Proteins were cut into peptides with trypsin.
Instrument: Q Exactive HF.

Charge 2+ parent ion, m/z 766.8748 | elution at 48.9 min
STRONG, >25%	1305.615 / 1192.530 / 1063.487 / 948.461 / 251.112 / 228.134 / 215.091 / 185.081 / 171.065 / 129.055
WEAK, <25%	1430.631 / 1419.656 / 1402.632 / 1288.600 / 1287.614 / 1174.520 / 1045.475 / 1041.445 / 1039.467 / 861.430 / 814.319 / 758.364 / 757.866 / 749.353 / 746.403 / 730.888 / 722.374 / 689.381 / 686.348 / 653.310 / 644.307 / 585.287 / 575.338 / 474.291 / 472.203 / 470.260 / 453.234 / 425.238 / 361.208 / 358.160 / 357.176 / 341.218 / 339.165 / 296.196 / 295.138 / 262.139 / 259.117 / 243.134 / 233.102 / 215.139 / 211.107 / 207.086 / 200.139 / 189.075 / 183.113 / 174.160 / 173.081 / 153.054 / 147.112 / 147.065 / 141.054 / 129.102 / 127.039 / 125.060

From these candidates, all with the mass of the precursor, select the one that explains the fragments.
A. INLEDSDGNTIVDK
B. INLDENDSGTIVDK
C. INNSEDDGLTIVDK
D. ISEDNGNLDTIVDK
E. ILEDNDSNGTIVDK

A

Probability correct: 99%
What each peak is: b2 at 228.134, y10 at 1063.487, y11 at 1192.530, y12 at 1305.615, y9 at 948.461, y3 at 361.208, y1-H2O at 129.102, y2 at 262.139, b3 at 341.218, y7 at 746.403, a2 at 200.139, y8 at 861.430, b2-NH3 at 211.107, LE internal at 243.134, y13 at 1419.656, y11-H2O at 1174.520, y4 at 474.291, NLE internal at 357.176, y1 at 147.112, TI internal at 215.139, y5 at 575.338, precursor-NH3++ at 758.364, LED internal at 358.160, y12++ at 653.310, b4 at 470.260, b4-NH3 at 453.234, NLED internal at 472.203, y10-H2O at 1045.475, precursor-H2O++ at 757.866, y6 at 689.381, y12-H2O at 1287.614, y12-H2O++ at 644.307, NLE-H2O internal at 339.165, b10-H2O at 1041.445, y13-NH3 at 1402.632, b5 at 585.287